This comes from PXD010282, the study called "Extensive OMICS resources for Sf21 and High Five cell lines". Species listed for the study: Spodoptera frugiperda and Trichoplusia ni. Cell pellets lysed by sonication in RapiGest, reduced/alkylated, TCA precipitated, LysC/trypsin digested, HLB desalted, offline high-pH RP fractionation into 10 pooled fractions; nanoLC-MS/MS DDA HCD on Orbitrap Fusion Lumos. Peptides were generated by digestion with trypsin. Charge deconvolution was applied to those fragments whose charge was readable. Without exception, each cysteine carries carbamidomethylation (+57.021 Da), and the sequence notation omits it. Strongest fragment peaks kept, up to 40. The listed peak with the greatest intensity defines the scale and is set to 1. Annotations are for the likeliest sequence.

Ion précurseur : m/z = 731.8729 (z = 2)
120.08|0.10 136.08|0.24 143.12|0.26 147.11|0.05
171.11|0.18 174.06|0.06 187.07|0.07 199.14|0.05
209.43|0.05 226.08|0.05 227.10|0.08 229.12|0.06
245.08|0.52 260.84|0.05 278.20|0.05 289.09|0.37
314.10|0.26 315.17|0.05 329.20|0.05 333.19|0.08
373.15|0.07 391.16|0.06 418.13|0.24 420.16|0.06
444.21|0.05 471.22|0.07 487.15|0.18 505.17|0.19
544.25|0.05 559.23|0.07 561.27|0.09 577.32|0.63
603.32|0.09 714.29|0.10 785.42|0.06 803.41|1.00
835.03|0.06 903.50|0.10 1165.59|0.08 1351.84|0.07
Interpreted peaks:
| m/z | ion |
|---|---|
| 120.08 | imm(F) |
| 143.12 | a(2) |
| 147.11 | y(1) |
| 171.11 | b(2) |
| 227.10 | int PE |
| 229.12 | int VE |
| 333.19 | y(2) |
| 391.16 | int ENF |
| 471.22 | int PEPF |
| 561.27 | b(5) |
| 577.32 | y(4) |
| 803.41 | y(6) |
Rank 1: AVENFVPEPFWK (confident, 99%)
Formula: C72H99N15O18
Mass error: +1.4 ppm
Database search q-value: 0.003
Protein's organism: Trichoplusia ni
Precursor neutral mass: 1461.731 Da
Stretches of unproven order: A1-V2, E3-F5, P7-E8, P9-F10